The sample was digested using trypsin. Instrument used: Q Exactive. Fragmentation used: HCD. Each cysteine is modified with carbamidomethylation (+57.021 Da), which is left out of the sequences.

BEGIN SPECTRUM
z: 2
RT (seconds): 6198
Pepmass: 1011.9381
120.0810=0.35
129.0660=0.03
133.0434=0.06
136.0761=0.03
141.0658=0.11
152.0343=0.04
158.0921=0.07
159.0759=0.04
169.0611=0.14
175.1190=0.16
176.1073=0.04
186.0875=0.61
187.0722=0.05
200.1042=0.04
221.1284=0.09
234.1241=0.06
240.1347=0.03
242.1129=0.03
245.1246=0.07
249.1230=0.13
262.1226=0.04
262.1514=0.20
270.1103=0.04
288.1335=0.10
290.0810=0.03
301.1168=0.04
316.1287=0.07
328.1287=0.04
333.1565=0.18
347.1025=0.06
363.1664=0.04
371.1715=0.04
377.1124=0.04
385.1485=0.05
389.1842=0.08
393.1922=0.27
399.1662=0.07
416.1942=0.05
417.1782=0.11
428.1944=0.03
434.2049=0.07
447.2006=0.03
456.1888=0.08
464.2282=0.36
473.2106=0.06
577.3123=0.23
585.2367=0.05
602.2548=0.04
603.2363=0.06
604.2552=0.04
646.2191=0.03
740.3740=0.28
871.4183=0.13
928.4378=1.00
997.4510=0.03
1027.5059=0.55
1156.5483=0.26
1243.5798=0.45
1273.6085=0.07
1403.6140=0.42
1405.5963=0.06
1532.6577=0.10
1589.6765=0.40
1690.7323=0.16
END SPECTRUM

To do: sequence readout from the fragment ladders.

At charge 2+, a precursor m/z of 1011.9381 gives a neutral mass of 2021.862 Da.

The y-ion series, read from the C-terminus, with a start of 19.018 (water plus a proton):
y1 175.1190: +156.1012 = R
y2 262.1514: +87.0324 = S
y3 393.1922: +131.0408 = M
y4 464.2282: +71.0360 = A
y5 577.3123: +113.0841 = L/I
y6 740.3740: +163.0617 = Y
y7 871.4183: +131.0443 = M
y8 928.4378: +57.0195 = G
y9 1027.5059: +99.0681 = V
y10 1156.5483: +129.0424 = E
y11 1243.5798: +87.0315 = S
y12 1403.6140: +160.0342 = C(+57.02)
y13 1532.6577: +129.0437 = E
y14 1589.6765: +57.0188 = G
y15 1690.7323: +101.0558 = T
Last y ion to whole peptide (MH+): 332.14 = a stretch that the mass alone does not identify

Start at 1.007 (a proton) and follow the b series from the N-terminus:
b2 186.0875: +185.0802 = a gap that fits A + N, or G + Q (order open)
b3 333.1565: +147.0690 = F
b4 434.2049: +101.0484 = T

These singly charged ions give only part of the sequence: [185.0802 Da]FTGECSEVGMYLAMSR. Leu and Ile weigh the same, so both are written L.

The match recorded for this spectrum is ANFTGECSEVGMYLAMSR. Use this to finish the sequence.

The gap of 185.0802 is AN, calculated 185.080.
The peptide's calculated mass is 2021.865 Da.

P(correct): 99%
Identified fragments:
* 928.4378 = y8
* 186.0875 = b2
* 1027.5059 = y9
* 1243.5798 = y11
* 1403.6140 = y12
* 1589.6765 = y14
* 464.2282 = y4
* 120.0810 = immonium F
* 740.3740 = y6
* 393.1922 = y3
* 1156.5483 = y10
* 577.3123 = y5
* 262.1514 = y2
* 333.1565 = b3
* 1690.7323 = y15
* 175.1190 = y1
* 169.0611 = b2-NH3
* 871.4183 = y7
* 249.1230 = internal FT
* 141.0658 = internal TG-H2O
* 417.1782 = b4-NH3
* 1532.6577 = y13
* 221.1284 = internal FT-CO
* 316.1287 = b3-NH3
* 158.0921 = a2
* 245.1246 = y2-NH3
* 434.2049 = b4
* 133.0434 = immonium C(cam)
* 347.1025 = internal GEC
* 603.2363 = b6-NH3
* 473.2106 = b5-H2O
* 416.1942 = b4-H2O
* 187.0722 = internal GE
* 377.1124 = internal ECS
* 159.0759 = internal TG
* 602.2548 = b6-H2O
* 363.1664 = internal NFT
* 136.0761 = immonium Y
* 290.0810 = internal EC
* 447.2006 = y4-NH3